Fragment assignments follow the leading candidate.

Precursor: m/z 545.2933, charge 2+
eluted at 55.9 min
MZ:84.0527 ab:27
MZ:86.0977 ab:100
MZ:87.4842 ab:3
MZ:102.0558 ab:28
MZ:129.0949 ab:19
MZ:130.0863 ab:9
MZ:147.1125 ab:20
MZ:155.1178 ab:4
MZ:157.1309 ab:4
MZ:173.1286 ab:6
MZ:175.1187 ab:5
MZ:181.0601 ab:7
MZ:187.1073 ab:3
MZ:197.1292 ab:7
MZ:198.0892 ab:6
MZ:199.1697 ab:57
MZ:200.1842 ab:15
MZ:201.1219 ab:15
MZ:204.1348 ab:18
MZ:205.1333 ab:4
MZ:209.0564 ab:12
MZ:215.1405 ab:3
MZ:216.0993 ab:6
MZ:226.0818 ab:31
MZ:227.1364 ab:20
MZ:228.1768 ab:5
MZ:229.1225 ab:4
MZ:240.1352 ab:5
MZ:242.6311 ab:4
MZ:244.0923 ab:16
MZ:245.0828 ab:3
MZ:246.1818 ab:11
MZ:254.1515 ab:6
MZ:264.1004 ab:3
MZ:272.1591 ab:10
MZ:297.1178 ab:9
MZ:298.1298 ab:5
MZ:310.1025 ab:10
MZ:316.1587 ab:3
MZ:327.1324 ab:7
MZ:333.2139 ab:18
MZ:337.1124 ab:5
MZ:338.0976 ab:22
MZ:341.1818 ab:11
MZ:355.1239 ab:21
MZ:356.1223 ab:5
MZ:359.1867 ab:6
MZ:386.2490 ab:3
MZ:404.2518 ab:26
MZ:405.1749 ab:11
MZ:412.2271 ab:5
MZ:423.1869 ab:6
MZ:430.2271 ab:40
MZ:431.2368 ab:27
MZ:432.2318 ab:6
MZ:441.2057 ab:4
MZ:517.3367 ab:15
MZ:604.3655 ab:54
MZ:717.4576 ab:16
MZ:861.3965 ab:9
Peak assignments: {"y1 +K": 147.1125, "y2 +V": 246.1818, "y3 +S": 333.2139, "y4 +A": 404.2518, "y5 +L": 517.3367, "y6 +S": 604.3655, "y7 +L": 717.4576, "b2 +EN": 244.0923, "y1-NH3": 130.0863, "b2-H2O": 226.0818, "b3-H2O": 355.1239, "a1": 102.0558, "a2": 216.0993, "int(LS-CO)": 173.1286, "int(SV)": 187.1073, "int(LS)": 201.1219, "int(SLA-H2O)": 254.1515, "int(SLA)": 272.1591, "L/I immonium": 86.0977}
Candidates, best first:
#1 ENELSLASVK 99%
Modifications: none | Formula: C46H80N12O18 | Calculated monoisotopic mass: 1088.5714 Da | Bond coverage: 8 of 9 | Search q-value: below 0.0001 | From protein: Serine/threonine-protein kinase MRCK beta (SPD_1072, A0A0H2ZNJ9) | Observed mass: 1088.572 Da | Order taken from the database: E1-N2

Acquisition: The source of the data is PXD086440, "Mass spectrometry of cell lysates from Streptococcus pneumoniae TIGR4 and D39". Organisms in this study: Streptococcus pneumoniae TIGR4 and Streptococcus pneumoniae D39. The sample: strain: TIGR4; genotype: wild type; material: cell lysate; extract: size-exclusion fractions 4-5, >10 kDa, SDS-PAGE band. Proteolytic enzyme: trypsin. The instrument was Q Exactive HF.